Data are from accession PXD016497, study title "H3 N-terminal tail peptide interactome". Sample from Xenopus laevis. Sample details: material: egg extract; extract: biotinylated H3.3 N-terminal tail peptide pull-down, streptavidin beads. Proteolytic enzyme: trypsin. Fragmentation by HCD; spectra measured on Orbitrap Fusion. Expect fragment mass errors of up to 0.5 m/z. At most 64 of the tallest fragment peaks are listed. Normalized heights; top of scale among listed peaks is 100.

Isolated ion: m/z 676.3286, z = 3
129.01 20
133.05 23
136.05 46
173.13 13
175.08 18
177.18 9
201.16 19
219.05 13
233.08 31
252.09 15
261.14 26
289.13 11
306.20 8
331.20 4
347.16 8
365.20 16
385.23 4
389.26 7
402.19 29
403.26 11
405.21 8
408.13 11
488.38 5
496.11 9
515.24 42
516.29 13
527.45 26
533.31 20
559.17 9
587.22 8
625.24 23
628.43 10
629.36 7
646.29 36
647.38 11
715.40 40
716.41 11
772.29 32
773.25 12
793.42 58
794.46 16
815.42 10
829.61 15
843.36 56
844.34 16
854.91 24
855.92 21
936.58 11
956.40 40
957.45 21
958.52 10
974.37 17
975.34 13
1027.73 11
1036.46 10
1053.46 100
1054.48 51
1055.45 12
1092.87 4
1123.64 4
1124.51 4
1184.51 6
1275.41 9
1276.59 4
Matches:
- HNIMEFAMPYFIQVMR (0.99)
Mods: none
Chemical formula: C93H139N23O22S3
Calculated mass: 2025.9627 Da
Share of listed intensity explained: 65%
Neutral mass: 2025.964 Da
Residues whose order the peaks leave open: H1-N2
Ion assignments:
| m/z | ion |
|---|---|
| 136.05 | immonium Y |
| 175.08 | y1+ |
| 252.09 | b2+ |
| 289.13 | y2-NH3+ |
| 306.20 | y2+ |
| 347.16 | b3-H2O+ |
| 365.20 | b3+ |
| 405.21 | y3+ |
| 496.11 | b4+ |
| 515.24 | y4-H2O+ |
| 516.29 | y4-H2O+ iso1 |
| 527.45 | y8++ or b9-H2O++ |
| 533.31 | y4+ |
| 625.24 | b5+ |
| 628.43 | y10++ |
| 646.29 | y5+ |
| 647.38 | y5+ iso1 |
| 772.29 | b6+ |
| 773.25 | b6+ iso1 |
| 793.42 | y6+ |
| 794.46 | y6+ iso1 |
| 843.36 | b7+ |
| 844.34 | b7+ iso1 |
| 936.58 | y15-H2O++ |
| 956.40 | y7+ |
| 957.45 | y7+ iso1 |
| 974.37 | b8+ |
| 975.34 | b8+ iso1 |
| 1036.46 | y8-NH3+ |
| 1053.46 | y8+ |
| 1054.48 | y8+ iso1 |
| 1184.51 | y9+ |